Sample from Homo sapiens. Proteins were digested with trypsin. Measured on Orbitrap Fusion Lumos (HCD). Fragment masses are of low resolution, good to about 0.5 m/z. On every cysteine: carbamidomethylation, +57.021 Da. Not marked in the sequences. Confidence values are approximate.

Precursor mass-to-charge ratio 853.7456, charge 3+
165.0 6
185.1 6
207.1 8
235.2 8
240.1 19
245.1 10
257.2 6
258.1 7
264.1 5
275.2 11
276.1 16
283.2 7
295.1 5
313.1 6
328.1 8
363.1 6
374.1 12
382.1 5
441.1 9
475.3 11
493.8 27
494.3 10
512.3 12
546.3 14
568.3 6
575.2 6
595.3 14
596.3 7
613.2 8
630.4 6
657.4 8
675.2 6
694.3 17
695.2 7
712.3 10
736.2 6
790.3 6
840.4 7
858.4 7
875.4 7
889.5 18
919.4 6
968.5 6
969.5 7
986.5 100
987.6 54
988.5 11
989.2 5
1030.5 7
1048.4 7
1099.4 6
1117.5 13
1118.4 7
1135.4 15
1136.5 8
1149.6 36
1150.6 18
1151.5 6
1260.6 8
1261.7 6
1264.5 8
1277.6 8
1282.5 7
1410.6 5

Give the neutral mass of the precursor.
(m/z − 1.00728) × 3 = 2558.215 Da.

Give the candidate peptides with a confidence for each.
- EKGSSSVDEESFQYPSQQATVKK - confident

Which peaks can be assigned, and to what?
{"275.2": "y2", "475.3": "y4", "546.3": "y5", "889.5": "y8", "986.5": "y9", "493.8": "y9 2+", "1149.6": "y10", "575.2": "y10 2+", "1277.6": "y11", "245.1": "b5 2+", "675.2": "b7", "790.3": "b8", "919.4": "b9", "1048.4": "b10", "1135.4": "b11", "568.3": "b11 2+", "1282.5": "b12", "1410.6": "b13", "257.2": "y2-H2O", "968.5": "y9-H2O", "969.5": "y9-NH3", "1260.6": "y11-NH3", "630.4": "y11-H2O 2+", "240.1": "b2-H2O", "1030.5": "b10-H2O", "1264.5": "b12-H2O", "374.1": "a4 or y3", "987.6": "y9 isotope", "1136.5": "b11 isotope", "1150.6": "y10 isotope", "1261.7": "y11-NH3 isotope"}

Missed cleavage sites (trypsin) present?
Cleavage was missed after K2 and K22, for a total of 2.

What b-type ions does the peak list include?
b5, b7, b8, b9, b10, b11, b12 and b13.

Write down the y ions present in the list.
y2, y4, y5, y8, y9, y10 and y11.